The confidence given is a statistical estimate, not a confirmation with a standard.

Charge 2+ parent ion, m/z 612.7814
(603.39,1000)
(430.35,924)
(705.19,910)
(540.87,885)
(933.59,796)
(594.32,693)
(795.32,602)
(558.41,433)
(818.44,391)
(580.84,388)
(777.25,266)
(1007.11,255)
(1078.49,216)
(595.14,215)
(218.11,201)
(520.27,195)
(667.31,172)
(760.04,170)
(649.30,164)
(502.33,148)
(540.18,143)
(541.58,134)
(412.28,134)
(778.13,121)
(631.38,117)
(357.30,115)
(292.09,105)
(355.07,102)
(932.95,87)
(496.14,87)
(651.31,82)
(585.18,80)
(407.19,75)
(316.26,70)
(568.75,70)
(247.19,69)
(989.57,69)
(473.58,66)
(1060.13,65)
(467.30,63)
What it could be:
* SGFDLM[+15.9949]QPDAK (very high, 99%)
PTMs: oxidation on M6; Formula: C52H81N13O19S; Error: -0.8 ppm; Intensity explained: 73%; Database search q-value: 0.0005; Order not shown by the fragments: S1-G2, P8-D9
Fragment assignments: prec-H2O++ at 603.39, y4 at 430.35, y6 at 705.19, y9++ at 540.87, y8 at 933.59, b7 at 795.32, y5 at 558.41, y7 at 818.44, b7-H2O at 777.25, b10 at 1078.49, y2 at 218.11, b5 at 520.27, b6 at 667.31, b6-H2O at 649.30, b5-H2O at 502.33, y4-H2O at 412.28, b7-H2O 13C at 778.13, b3 at 292.09, b4 at 407.19, y3-NH3 at 316.26, b9-H2O at 989.57, y8++ at 467.30

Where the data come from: The study's record names Acetobacterium wieringae and Anaerotignum neopropionicum DSM 3847. Proteolysis was carried out with trypsin. Spectra were recorded on LTQ Orbitrap using CID fragmentation. Fragment tolerance: 0.5 m/z.